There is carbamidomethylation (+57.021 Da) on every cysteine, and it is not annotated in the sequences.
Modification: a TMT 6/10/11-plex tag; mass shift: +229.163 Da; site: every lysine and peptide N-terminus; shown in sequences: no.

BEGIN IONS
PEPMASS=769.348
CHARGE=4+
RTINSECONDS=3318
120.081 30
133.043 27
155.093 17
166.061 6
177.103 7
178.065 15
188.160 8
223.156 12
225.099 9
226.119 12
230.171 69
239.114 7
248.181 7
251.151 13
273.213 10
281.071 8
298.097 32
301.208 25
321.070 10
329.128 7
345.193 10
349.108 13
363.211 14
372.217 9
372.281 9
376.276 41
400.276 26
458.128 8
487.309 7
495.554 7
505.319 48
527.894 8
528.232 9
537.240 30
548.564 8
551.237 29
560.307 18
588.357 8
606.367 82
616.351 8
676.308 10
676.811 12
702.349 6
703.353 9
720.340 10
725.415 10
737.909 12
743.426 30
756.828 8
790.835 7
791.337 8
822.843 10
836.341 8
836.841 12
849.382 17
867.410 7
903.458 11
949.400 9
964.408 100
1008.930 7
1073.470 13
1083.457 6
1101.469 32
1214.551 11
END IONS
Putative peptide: AVCCEDHIHCCPAGFQCHTEK
P(correct): 99%
Modifications: only the fixed ones | Chemical formula: C121[13C]8H198N36[15N]2O39S5 | Source protein: Progranulin (Grn, P28798) | Residues: 310-330 | Taxon: Mus musculus | Measured neutral mass: 3073.363 Da | Order taken from the database: P12-Q16
Peak identities: 376.276 is y1, 505.319 is y2, 606.367 is y3, 743.426 is y4, 372.217 is y4^2, 903.458 is y5, 702.349 is y10^2, 301.208 is b1, 400.276 is b2, 560.307 is b3, 720.340 is b4, 849.382 is b5, 964.408 is b6, 1101.469 is b7, 551.237 is b7^2, 1214.551 is b8, 676.308 is b9^2, 836.341 is b11^2, 487.309 is y2-18, 588.357 is y3-18, 725.415 is y4-18, 363.211 is y4-18^2, 1083.457 is b7-18, 273.213 is a1, 372.281 is a2, 1073.470 is a7, 223.156 is internal-HI-28, 226.119 is internal-PAG, 239.114 is internal-HT, 251.151 is internal-HI, 298.097 is internal-HC, 321.070 is internal-CC, 329.128 is internal-CPA, 458.128 is internal-HCC, 120.081 is immonium F, 133.043 is immonium C(cam), 230.171 is cleaved tag, 676.811 is b9^2 iso1, 836.841 is b11^2 iso1

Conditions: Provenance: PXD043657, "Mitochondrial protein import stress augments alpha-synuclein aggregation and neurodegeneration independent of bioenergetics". The sample was prepared from Mus musculus. Sample conditions: material: spinal cord, Triton X-100 insoluble fraction; extract: 0.5% Triton X-100 insoluble fraction. Digestion was done with trypsin. The instrument in this experiment was Orbitrap Fusion Lumos.